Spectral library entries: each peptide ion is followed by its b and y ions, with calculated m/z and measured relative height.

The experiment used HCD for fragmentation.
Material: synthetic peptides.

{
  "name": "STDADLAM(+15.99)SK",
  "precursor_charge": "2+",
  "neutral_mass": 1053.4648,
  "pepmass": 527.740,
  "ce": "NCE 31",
  "peak_list": [[147.113,4,"y1"],[189.087,54,"b2"],[234.145,13,"y2"],[304.114,26,"b3"],[375.151,6,"b4"],[381.180,24,"y3"],[452.217,41,"y4"],[484.224,1,"y9^2"],[490.178,5,"b5"],[565.301,37,"y5"],[680.328,54,"y6"],[751.365,48,"y7"],[866.392,100,"y8"],[967.440,2,"y9"]]
}

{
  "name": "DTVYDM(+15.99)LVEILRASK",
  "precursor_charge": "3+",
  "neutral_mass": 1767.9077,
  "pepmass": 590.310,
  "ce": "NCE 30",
  "peak_list": [[147.113,7,"y1"],[217.082,33,"b2"],[234.145,4,"y2"],[305.182,3,"y3"],[316.150,4,"b3"],[408.751,1,"y7^2"],[458.285,3,"y8^2"],[461.283,7,"y4"],[514.827,4,"y9^2"],[574.367,11,"y5"],[588.344,17,"y10^2"],[645.858,36,"y11^2"],[687.451,10,"y6"],[727.390,100,"y12^2"],[776.924,47,"y13^2"],[816.494,34,"y7"],[915.562,18,"y8"],[1028.646,8,"y9"],[1290.709,1,"y11"]]
}

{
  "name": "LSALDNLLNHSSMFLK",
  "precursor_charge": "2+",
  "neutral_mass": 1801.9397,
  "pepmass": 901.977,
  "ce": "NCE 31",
  "peak_list": [[147.113,100,"y1"],[201.123,27,"b2"],[260.197,66,"y2"],[272.160,27,"b3"],[407.265,19,"y3"],[538.306,30,"y4"],[625.338,23,"y5"],[652.345,24,"y11^2"],[712.370,33,"y6"],[801.919,25,"y14^2"],[845.435,67,"y15^2"],[849.429,59,"y7"],[963.472,80,"y8"],[1076.556,91,"y9"],[1189.640,26,"y10"],[1418.710,30,"y12"]]
}

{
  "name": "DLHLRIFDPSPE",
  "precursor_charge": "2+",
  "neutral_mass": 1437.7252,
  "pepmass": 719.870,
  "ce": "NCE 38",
  "peak_list": [[148.060,2,"y1"],[229.118,1,"b2"],[245.113,100,"y2"],[332.145,4,"y3"],[366.177,13,"b3"],[374.727,1,"b6^2"],[429.198,1,"y4"],[448.261,2,"b7^2"],[479.261,3,"b4"],[505.775,9,"b8^2"],[544.225,1,"y5"],[554.301,1,"b9^2"],[597.817,1,"b10^2"],[605.814,1,"y10^2"],[635.362,6,"b5"],[748.446,2,"b6"],[895.515,7,"b7"],[960.479,1,"y8"],[1010.542,30,"b8"],[1073.563,1,"y9"],[1107.595,1,"b9"],[1194.627,2,"b10"],[1210.621,1,"y10"]]
}

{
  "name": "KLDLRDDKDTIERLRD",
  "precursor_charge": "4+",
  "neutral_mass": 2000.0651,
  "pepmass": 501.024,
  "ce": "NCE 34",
  "peak_list": [[134.045,10,"y1"],[242.186,2,"b2"],[280.169,4,"y4^2"],[290.146,1,"y2"],[344.690,1,"y5^2"],[357.213,6,"b3"],[403.230,2,"y3"],[420.890,2,"y10^3"],[451.756,41,"y7^2"],[509.270,4,"y8^2"],[548.960,100,"y13^3"],[550.291,2,"b9^2"],[571.316,1,"b14^3"],[573.317,13,"y9^2"],[587.303,44,"y14^3"],[624.997,84,"y15^3"],[630.831,4,"y10^2"],[688.344,4,"y11^2"],[741.425,1,"b6"],[801.458,1,"y6"],[856.452,1,"b7"],[856.471,1,"b14^2"]]
}

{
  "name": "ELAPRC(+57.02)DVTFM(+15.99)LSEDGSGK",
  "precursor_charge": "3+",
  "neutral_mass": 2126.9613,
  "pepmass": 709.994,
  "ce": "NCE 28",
  "peak_list": [[147.113,9,"y1"],[204.134,11,"y2"],[243.134,23,"b2"],[314.171,9,"b3"],[348.188,18,"y4"],[396.690,3,"y8^2"],[463.215,17,"y5"],[470.208,18,"y9^2"],[471.229,3,"b8^2"],[521.753,5,"b9^2"],[543.742,24,"y10^2"],[592.257,26,"y6"],[594.266,9,"y11^2"],[595.287,10,"b10^2"],[668.805,18,"b11^2"],[679.289,100,"y7"],[725.347,4,"b12^2"],[792.373,84,"y8"],[842.383,18,"b7"],[859.380,4,"y15^2"],[907.906,39,"y16^2"],[939.409,53,"y9"],[941.451,32,"b8"],[943.425,44,"y17^2"],[1042.499,33,"b9"],[1086.477,22,"y10"],[1187.525,11,"y11"],[1189.567,16,"b10"]]
}

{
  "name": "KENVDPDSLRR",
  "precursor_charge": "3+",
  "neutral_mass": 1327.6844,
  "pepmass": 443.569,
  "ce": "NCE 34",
  "peak_list": [[175.119,16,"y1"],[222.656,1,"y3^2"],[258.145,2,"b2"],[266.172,30,"y4^2"],[323.685,1,"y5^2"],[331.220,1,"y2"],[372.212,100,"y6^2"],[429.725,2,"y7^2"],[471.256,1,"b4"],[479.259,2,"y8^2"],[531.336,2,"y4"],[536.281,13,"y9^2"],[586.283,6,"b5"],[600.802,15,"y10^2"],[646.363,1,"y5"],[743.416,2,"y6"],[798.363,1,"b7"],[858.443,1,"y7"]]
}

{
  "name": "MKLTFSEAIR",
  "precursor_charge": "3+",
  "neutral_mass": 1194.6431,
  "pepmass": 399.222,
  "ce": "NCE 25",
  "peak_list": [[175.119,23,"y1"],[180.124,3,"y3^2"],[260.143,6,"b2"],[288.161,13,"y5^2"],[288.203,22,"y2"],[311.175,3,"b5^2"],[354.691,2,"b6^2"],[359.240,100,"y3"],[361.695,2,"y6^2"],[373.227,14,"b3"],[474.274,13,"b4"],[488.283,74,"y4"],[532.809,27,"y9^2"],[575.315,76,"y5"],[621.343,8,"b5"],[708.375,7,"b6"],[722.383,7,"y6"],[823.431,8,"y7"],[837.417,2,"b7"]]
}

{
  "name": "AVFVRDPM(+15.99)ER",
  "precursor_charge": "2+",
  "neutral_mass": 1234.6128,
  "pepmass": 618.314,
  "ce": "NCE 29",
  "peak_list": [[171.113,6,"b2"],[175.119,14,"y1"],[318.181,5,"b3"],[548.250,61,"y4"],[573.351,6,"b5"],[688.378,100,"b6"],[932.466,2,"b8"],[1061.508,3,"b9"]]
}

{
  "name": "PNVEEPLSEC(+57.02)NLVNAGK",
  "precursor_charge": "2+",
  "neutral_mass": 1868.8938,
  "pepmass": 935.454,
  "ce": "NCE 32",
  "peak_list": [[147.113,4,"y1"],[204.134,12,"y2"],[212.103,100,"b2"],[275.171,11,"y3"],[311.171,45,"b3"],[389.214,28,"y4"],[440.214,29,"b4"],[488.283,15,"y5"],[546.261,1,"y10^2"],[569.257,27,"b5"],[601.367,6,"y6"],[651.330,7,"y12^2"],[666.309,3,"b6"],[715.410,6,"y7"],[779.393,4,"b7"],[866.425,2,"b8"],[875.440,10,"y8"],[995.468,2,"b9"],[1004.483,7,"y9"],[1091.515,17,"y10"],[1155.499,2,"b10"],[1204.599,5,"y11"],[1269.542,2,"b11"],[1301.652,67,"y12"],[1382.626,2,"b12"],[1430.694,11,"y13"],[1481.694,1,"b13"],[1559.737,8,"y14"],[1658.805,4,"y15"],[1772.848,1,"y16"]]
}

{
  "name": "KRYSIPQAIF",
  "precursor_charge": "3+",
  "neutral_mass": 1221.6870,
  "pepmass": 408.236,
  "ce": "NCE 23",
  "peak_list": [[166.086,58,"y1"],[279.170,3,"y2"],[324.695,1,"b5^2"],[373.221,1,"b6^2"],[437.251,16,"b7^2"],[472.769,100,"b8^2"],[529.311,44,"b9^2"],[648.383,5,"b5"],[873.494,1,"b7"],[944.531,9,"b8"]]
}

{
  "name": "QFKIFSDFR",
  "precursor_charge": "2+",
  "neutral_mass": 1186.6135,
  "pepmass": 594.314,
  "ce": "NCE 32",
  "peak_list": [[175.119,7,"y1"],[276.134,4,"b2"],[322.187,100,"y2"],[404.229,1,"b3"],[437.214,3,"y3"],[456.751,6,"y7^2"],[517.313,3,"b4"],[524.246,12,"y4"],[530.285,2,"y8^2"],[664.382,1,"b5"],[671.315,60,"y5"],[784.399,44,"y6"],[866.441,1,"b7"],[912.494,31,"y7"],[1013.509,1,"b8"],[1059.562,3,"y8"]]
}

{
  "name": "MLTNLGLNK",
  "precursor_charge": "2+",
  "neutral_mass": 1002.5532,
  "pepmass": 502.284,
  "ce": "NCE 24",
  "peak_list": [[147.113,3,"y1"],[245.132,41,"b2"],[261.156,6,"y2"],[329.698,1,"y6^2"],[346.180,6,"b3"],[374.240,2,"y3"],[380.222,5,"y7^2"],[431.261,17,"y4"],[436.764,5,"y8^2"],[460.222,2,"b4"],[544.345,7,"y5"],[573.307,3,"b5"],[658.388,16,"y6"],[743.412,1,"b7"],[759.436,100,"y7"],[857.455,1,"b8"],[872.520,19,"y8"]]
}